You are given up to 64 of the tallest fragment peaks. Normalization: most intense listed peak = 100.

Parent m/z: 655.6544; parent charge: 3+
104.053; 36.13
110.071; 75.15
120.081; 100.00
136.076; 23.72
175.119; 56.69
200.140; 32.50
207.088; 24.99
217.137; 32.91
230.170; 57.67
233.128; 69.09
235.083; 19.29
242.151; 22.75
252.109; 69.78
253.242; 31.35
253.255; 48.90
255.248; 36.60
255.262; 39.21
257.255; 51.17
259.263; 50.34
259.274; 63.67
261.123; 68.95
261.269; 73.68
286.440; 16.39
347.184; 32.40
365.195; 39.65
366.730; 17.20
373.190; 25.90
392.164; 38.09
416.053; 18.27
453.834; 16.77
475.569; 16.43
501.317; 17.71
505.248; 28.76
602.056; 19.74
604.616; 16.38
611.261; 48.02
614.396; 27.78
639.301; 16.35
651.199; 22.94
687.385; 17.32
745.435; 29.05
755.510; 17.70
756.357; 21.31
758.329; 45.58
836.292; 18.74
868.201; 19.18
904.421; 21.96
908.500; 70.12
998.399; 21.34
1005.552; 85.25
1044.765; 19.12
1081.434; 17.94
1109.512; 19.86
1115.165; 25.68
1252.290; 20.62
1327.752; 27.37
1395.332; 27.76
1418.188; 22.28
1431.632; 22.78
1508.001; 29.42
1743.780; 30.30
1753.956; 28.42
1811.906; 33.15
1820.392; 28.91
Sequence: HNIMDFAMPYMIQVVR (prob. 0.99)
Mods: none
Formula: C88H137N23O22S3
Calculated mass: 1963.9471 Da
Matched intensity: 39%
Bond coverage: 10 of 15
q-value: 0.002
Protein match: Clathrin heavy chain (MGAL_10B026917, A0A8B6GYC9)
Position in protein: 1595-1610
Organism: Mytilus galloprovincialis
Neutral mass: 1963.941 Da
Residues whose order the peaks leave open: H1-N2, M4-D5, A7-M8, Q13-V15
Peak annotations: 104.053 [Imm-M], 110.071 [Imm-H], 120.081 [Imm-F], 136.076 [Imm-Y], 175.119 [y1], 235.083 [b2-NH3], 252.109 [b2], 347.184 [b3-H2O], 365.195 [b3], 373.190 [int MIQ], 392.164 [int MPY], 501.317 [y4], 505.248 [int PYMI], 611.261 [b5], 614.396 [y5], 745.435 [y6], 758.329 [b6], 908.500 [y7], 1005.552 [y8]

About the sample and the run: Biological source: Mytilus galloprovincialis. Recorded for this sample: material: oocytes; multiplexed conditions: seawater control, DMSO 1.5 M, ethylene glycol 1.5 M, each cryoprotectant with flash freezing or monitored slow freezing; fraction: 8. The digest was prepared with trypsin. The experiment used LTQ Orbitrap Elite as its mass spectrometer.